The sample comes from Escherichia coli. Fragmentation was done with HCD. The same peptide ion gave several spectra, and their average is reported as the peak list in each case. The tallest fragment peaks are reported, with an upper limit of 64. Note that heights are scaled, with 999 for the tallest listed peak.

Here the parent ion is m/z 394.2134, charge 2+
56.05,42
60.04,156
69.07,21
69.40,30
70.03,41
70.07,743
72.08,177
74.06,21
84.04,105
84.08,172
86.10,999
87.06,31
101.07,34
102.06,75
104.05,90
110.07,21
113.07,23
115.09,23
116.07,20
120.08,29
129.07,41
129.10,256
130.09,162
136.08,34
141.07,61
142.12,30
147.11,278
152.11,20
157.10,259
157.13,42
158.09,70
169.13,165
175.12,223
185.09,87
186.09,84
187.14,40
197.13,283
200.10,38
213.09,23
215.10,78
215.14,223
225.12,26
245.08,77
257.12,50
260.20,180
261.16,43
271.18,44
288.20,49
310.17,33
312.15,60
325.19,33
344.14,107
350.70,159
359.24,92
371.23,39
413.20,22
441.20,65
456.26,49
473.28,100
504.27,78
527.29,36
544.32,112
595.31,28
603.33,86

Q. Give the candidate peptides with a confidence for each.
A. SPVDEIK
ID confidence: near certain
Other possibilities: none

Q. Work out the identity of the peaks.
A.
L/I immonium: 86.10
P immonium: 70.07
internal PV: 197.13
y1: 147.11
a2: 157.10
y1-18: 129.10
y2: 260.20
V immonium: 72.08
K-17 immonium: 84.08
internal PV-28: 169.13
y1-17: 130.09
y6^2+: 350.70
a1: 60.04
internal VDE: 344.14
E-18 immonium: 84.04
b2: 185.09
y5: 603.33
y4: 504.27
internal VD: 215.10
internal DE: 245.08
E immonium: 102.06
internal PVDE: 441.20
internal PVD: 312.15
y3-18: 371.23

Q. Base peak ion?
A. At m/z 86.10: L/I immonium, corresponding to the immonium ion of leucine or isoleucine.